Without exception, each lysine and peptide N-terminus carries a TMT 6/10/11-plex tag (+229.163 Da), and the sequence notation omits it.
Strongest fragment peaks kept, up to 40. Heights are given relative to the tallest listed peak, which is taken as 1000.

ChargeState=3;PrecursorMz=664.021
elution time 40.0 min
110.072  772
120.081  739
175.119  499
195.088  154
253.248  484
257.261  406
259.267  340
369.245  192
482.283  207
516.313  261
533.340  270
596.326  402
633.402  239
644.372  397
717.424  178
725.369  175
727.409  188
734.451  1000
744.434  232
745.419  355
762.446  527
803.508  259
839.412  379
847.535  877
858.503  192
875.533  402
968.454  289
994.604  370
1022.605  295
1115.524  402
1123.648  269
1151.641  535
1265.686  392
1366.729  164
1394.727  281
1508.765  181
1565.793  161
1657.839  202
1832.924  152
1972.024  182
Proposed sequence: RFQTLFENENGHIR
Est. probability: 99%
Mods: only the fixed ones
Formula: C85[13C]4H137N26[15N]O25
Theoretical neutral mass: 1989.0383 Da
Intensity explained: 82%
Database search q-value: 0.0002
Marked peaks:
* 734.451 = a4
* 847.535 = a5
* 110.072 = immonium H
* 120.081 = immonium F
* 1151.641 = b7
* 762.446 = b4
* 175.119 = y1
* 875.533 = b5
* 1115.524 = y9
* 596.326 = y5
* 644.372 = b3-NH3
* 1265.686 = b8
* 839.412 = y7
* 994.604 = a6
* 745.419 = b4-NH3
* 1022.605 = b6
* 968.454 = y8
* 1394.727 = b9
* 533.340 = b2
* 1123.648 = a7
* 516.313 = b2-NH3
* 633.402 = a3
* 744.434 = b4-H2O
* 482.283 = y4
* 858.503 = b5-NH3
* 1508.765 = b10
* 725.369 = y6
* 1366.729 = a9
* 1565.793 = b11
* 195.088 = internal GH

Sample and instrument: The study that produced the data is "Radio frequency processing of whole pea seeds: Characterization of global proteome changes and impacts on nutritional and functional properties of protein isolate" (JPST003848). The sample comes from Lathyrus oleraceus subsp. oleraceus. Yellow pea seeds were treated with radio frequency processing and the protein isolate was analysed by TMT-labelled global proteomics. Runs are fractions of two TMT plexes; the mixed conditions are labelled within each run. Peptides were generated by digestion with trypsin. Analysis was carried out on Q Exactive.